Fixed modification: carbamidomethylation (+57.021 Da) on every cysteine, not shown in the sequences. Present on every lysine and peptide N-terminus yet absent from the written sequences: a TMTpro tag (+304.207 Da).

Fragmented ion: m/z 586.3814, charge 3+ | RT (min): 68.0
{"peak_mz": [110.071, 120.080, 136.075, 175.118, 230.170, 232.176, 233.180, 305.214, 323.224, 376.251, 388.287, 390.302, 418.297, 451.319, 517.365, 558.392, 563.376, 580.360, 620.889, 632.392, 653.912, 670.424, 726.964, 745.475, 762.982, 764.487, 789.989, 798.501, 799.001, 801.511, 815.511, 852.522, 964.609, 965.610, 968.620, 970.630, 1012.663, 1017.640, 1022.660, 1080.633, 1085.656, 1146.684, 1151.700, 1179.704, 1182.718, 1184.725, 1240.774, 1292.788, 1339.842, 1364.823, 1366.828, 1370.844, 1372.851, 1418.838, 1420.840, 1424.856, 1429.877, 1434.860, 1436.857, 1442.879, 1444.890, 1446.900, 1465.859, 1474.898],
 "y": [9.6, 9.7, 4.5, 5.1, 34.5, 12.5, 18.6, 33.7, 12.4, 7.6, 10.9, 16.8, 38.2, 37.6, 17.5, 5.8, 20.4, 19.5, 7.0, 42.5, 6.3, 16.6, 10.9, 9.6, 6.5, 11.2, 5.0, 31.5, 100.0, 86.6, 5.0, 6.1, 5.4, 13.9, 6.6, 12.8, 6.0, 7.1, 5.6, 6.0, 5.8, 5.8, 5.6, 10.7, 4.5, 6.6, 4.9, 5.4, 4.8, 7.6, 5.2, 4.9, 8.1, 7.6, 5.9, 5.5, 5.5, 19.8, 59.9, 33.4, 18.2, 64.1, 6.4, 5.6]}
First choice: IVN(deam)LKEK (0.99)
PTMs: deamidation on N3 | Elemental formula: C62[13C]21H144N12[15N]6O21 | Precursor error: -3.2 ppm | Matched intensity: 27% | Backbone bonds with an ion: 6 of 6
Explained peaks: 305.214 [whole tag]; 390.302 [a1+]; 418.297 [b1+]; 451.319 [y1+]; 517.365 [b2+]; 563.376 [y4++]; 580.360 [y2+]; 620.889 [y5++]; 632.392 [b3+]; 653.912 [b6++]; 670.424 [y6++]; 745.475 [b4+]; 1012.663 [y3+]; 1240.774 [y5+]; 1339.842 [y6+]

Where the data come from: The sample is from Homo sapiens. Digestion protease: trypsin. Measured on Orbitrap Exploris 480 (HCD).